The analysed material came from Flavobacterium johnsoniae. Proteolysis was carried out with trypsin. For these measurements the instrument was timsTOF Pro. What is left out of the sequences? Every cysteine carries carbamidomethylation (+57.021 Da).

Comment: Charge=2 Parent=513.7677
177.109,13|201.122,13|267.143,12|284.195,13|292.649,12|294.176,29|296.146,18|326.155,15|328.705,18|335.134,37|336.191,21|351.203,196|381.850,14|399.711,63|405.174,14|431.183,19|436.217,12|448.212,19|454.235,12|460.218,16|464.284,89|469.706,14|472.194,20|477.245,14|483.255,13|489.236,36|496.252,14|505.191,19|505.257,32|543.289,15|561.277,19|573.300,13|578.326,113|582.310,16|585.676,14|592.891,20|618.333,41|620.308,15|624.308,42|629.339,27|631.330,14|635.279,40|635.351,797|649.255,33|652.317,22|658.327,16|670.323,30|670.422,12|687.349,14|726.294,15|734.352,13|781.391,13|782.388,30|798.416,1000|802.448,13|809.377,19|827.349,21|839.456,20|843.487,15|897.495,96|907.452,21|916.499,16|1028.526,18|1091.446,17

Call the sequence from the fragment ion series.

Precursor neutral mass is 1025.521 Da (m/z 513.7677, charge state 2+).

The y series goes from the C-terminus, and its starting value is water plus a proton (19.018):
y2 294.176: +275.158 = a mass that would fit F + K
y3 351.203: +57.027 = G
y4 464.284: +113.081 = L/I
y5 578.326: +114.042 = N
y6 635.351: +57.025 = G
y7 798.416: +163.065 = Y
y8 897.495: +99.079 = V
How far from the last y ion to MH+? 129.03 = E

Reading, N- to C-terminus: EVYGNLG{275.158} (unresolved stretches are given as masses). Read L as L or I.

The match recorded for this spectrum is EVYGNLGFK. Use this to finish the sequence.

275.158: FK, 275.163 by calculation
Peptide mass: 1025.518 Da (calculated).

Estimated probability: 99%
Identified fragments: 201.122: a2; 294.176: y2; 335.134: YGN internal; 351.203: y3; 399.711: y7²⁺; 464.284: y4; 505.257: prec-NH3²⁺; 578.326: y5; 618.333: y6-NH3; 635.351: y6; 658.327: b6-H2O; 781.391: y7-NH3; 798.416: y7; 897.495: y8